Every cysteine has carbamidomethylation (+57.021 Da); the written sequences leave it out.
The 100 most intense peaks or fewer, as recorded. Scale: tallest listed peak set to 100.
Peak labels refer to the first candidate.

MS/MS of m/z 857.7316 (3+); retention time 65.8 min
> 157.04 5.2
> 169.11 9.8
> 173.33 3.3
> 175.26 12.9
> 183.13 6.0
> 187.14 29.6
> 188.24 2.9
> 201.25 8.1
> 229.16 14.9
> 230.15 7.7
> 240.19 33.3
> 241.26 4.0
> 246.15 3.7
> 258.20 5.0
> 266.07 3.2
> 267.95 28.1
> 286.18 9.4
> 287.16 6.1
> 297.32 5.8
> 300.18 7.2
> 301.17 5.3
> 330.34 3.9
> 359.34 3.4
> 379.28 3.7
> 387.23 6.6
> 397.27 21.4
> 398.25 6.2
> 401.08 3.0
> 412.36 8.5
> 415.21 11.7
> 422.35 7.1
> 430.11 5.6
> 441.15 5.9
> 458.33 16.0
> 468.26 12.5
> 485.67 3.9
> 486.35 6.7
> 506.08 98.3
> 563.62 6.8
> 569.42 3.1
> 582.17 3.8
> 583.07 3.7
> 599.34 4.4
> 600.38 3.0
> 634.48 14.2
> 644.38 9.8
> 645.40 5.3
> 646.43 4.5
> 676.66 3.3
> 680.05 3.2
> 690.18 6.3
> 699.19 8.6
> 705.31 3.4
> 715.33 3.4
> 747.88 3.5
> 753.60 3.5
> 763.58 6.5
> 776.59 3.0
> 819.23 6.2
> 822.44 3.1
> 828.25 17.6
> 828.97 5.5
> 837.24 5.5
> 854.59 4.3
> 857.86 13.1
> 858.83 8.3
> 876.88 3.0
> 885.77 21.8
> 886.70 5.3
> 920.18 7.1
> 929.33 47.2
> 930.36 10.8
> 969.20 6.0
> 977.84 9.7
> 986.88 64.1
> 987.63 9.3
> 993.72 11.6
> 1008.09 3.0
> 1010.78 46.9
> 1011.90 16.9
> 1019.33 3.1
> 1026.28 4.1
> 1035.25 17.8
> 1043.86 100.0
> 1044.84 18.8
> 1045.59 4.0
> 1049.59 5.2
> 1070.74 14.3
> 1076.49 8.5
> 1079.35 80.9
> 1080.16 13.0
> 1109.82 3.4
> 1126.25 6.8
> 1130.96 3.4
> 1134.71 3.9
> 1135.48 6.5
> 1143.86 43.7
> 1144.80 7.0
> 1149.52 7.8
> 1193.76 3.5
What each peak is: 169.11 (b2-H2O); 175.26 (y1); 187.14 (b2); 229.16 (y2-NH3); 246.15 (y2); 258.20 (a3); 286.18 (b3); 359.34 (y3); 397.27 (b4-H2O); 398.25 (b4-H2O isotope); 415.21 (b4); 458.33 (y4); 468.26 (b5-H2O); 486.35 (b5); 506.08 (y9^2+); 569.42 (y5-H2O); 634.48 (y12^2+); 644.38 (y6); 645.40 (y6 isotope); 699.19 (y13^2+); 715.33 (b7); 763.58 (y14^2+); 828.25 (y15^2+); 885.77 (y16^2+); 929.33 (y17^2+); 986.88 (y18^2+); 1010.78 (y9); 1011.90 (y9 isotope); 1043.86 (y19^2+); 1079.35 (y20^2+); 1143.86 (y21^2+)
Candidate: EGVEANDSDEEEAADPIRGEVLAR
Conf.: 99%
Mods: none
Elemental formula: C104H167N31O45
Monoisotopic mass: 2570.1732 Da
Matched intensity: 62%
Bonds covered: 17 of 23
Species: Deinococcus radiodurans
Neutral mass: 2570.173 Da

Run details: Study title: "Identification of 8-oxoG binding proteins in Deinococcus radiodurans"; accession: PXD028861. The material is from Deinococcus radiodurans R1 = ATCC 13939 = DSM 20539. Experimental condition: strain: R1 (ATCC 13939); material: whole-cell lysate; genotype: wild type; treatment: 8-oxoG-modified RNA bait; medium: TGY; time: harvested at OD600 0.8; extract: RNA affinity pull-down eluate. The proteins had been digested by trypsin. MS/MS fragmentation: HCD. Low-resolution MS/MS; allow 0.5 m/z on fragment masses.